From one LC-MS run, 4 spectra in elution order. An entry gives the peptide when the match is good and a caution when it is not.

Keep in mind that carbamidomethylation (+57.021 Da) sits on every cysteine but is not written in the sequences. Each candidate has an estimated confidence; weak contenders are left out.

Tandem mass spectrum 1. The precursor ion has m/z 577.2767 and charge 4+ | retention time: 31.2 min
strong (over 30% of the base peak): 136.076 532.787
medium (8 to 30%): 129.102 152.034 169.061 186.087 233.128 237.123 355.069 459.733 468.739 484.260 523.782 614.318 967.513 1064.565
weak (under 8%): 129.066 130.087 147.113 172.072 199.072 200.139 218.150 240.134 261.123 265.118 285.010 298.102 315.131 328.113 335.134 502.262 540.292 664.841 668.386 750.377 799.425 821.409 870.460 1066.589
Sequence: GQESEYGNITYPPAMKNAHAK, 0.99
Matched peaks:
129.102 → y1-H2O
130.087 → y1-NH3
136.076 → Imm-Y
147.113 → y1
169.061 → b2-NH3
172.072 → int. GN
186.087 → b2
200.139 → y2-H2O
218.150 → y2
233.128 → int. YP-CO
237.123 → int. TY-CO
261.123 → int. YP
265.118 → int. TY
298.102 → b3-NH3
315.131 → b3
335.134 → int. YGN
484.260 → y9 2+
532.787 → y10 2+
540.292 → y5
614.318 → y11 2+
664.841 → y12 2+
668.386 → y6
799.425 → y7
870.460 → y8
967.513 → y9
1064.565 → y10

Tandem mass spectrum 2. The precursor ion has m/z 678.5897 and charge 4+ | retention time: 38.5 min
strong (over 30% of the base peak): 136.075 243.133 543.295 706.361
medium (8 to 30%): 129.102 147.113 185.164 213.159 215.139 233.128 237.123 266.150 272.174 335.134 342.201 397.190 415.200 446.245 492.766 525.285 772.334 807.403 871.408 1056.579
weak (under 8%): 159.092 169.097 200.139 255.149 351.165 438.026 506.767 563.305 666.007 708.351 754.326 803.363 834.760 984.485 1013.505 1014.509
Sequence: LEVLQSQKGQESEYGNITYPPAMK isolated at M+1, 0.90
Matched peaks:
129.102 → y1-H2O
136.075 → Imm-Y
147.113 → y1
169.097 → int. PA
185.164 → int. VL-CO
213.159 → int. VL
215.139 → a2
243.133 → b2
266.150 → int. PPA
335.134 → int. YGN
342.201 → b3
397.190 → int. PPAM
446.245 → y4
543.295 → y5
706.361 → y6
807.403 → y7

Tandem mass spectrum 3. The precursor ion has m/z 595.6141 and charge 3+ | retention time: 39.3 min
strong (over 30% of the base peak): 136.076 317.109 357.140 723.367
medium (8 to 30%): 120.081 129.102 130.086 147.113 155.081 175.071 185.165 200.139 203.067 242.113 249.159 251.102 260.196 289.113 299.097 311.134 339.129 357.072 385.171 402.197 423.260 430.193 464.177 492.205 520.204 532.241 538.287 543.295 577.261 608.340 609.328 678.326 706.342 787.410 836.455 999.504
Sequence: DSNIPGSDYINAN(deam)YIK, 0.95
Matched peaks:
129.102 → y1-H2O
130.086 → y1-NH3
136.076 → Imm-Y
147.113 → y1
155.081 → int. PG
175.071 → a2
203.067 → b2
242.113 → int. PGS
260.196 → y2
289.113 → a3
299.097 → b3-H2O
317.109 → b3
357.140 → int. PGSD
402.197 → a4
423.260 → y3
430.193 → b4
464.177 → int. NAN(deam)Y
520.204 → int. PGSDY
538.287 → y4
609.328 → y5
678.326 → y12 2+
706.342 → y6-NH3
723.367 → y6
836.455 → y7

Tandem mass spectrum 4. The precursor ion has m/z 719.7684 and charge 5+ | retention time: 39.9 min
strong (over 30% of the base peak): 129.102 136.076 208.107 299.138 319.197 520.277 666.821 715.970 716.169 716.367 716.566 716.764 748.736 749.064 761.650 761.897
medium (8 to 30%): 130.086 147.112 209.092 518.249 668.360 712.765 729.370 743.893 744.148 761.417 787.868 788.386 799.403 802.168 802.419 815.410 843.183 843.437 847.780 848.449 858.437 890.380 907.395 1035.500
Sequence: QPYYATRVNAADIENRVLELNKKQESEDTAK isolated at M+1, 0.55
Matched peaks:
129.102 → y1-H2O
130.086 → y1-NH3
136.076 → Imm-Y
147.112 → y1
208.107 → b2-H2O
209.092 → b2-NH3
319.197 → y3
518.249 → y9 2+
666.821 → b12-H2O 2+
715.970 → prec-H2O 5+
716.169 → prec-NH3 5+
716.367 → prec-NH3 5+ isotope
716.566 → prec-NH3 5+ 2nd isotope
716.764 → prec-NH3 5+ 3rd isotope
748.736 → y19 3+
749.064 → y19 3+ isotope
788.386 → b14-NH3 2+
890.380 → y8-NH3
907.395 → y8
1035.500 → y9

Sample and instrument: The sample comes from Homo sapiens. Protease: trypsin. Precursors were fragmented using HCD.